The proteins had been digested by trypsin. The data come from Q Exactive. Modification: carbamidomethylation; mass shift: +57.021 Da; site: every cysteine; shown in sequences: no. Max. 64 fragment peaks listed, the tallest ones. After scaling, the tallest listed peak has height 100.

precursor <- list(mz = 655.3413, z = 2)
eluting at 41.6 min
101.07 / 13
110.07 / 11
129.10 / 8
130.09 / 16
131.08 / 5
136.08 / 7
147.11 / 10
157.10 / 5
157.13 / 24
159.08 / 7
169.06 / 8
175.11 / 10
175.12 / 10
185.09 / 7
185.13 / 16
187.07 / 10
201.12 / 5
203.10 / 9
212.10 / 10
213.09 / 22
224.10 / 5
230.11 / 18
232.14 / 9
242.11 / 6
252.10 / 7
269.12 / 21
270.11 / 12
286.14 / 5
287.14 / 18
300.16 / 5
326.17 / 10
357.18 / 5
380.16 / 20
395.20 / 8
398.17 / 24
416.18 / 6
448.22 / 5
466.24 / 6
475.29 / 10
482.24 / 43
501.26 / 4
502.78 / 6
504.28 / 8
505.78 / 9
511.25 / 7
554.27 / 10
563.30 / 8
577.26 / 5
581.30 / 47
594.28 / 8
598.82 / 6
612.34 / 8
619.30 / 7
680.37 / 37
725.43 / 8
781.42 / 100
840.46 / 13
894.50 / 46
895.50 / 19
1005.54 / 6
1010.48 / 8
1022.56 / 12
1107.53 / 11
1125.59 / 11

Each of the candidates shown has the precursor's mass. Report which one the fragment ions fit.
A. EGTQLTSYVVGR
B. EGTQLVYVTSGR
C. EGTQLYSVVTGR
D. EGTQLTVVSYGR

Best fit: D
In terms of matched b and y ions, the counts are 8 for A, 7 for B, 7 for C and 11 for D.

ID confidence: 0.99
Peaks accounted for:
175.12,y1
232.14,y2
395.20,y3
482.24,y4
581.30,y5
680.37,y6
781.42,y7
894.50,y8
1022.56,y9
187.07,b2
416.18,b4
1005.54,y9-NH3
502.78,y9-H2O^2
169.06,b2-H2O
270.11,b3-H2O
398.17,b4-H2O
511.25,b5-H2O
159.08,a2
201.12,internal TV
212.10,internal TQ-H2O
230.11,internal TQ
269.12,internal GTQ-H2O
287.14,internal GTQ
101.07,imm. Q
136.08,imm. Y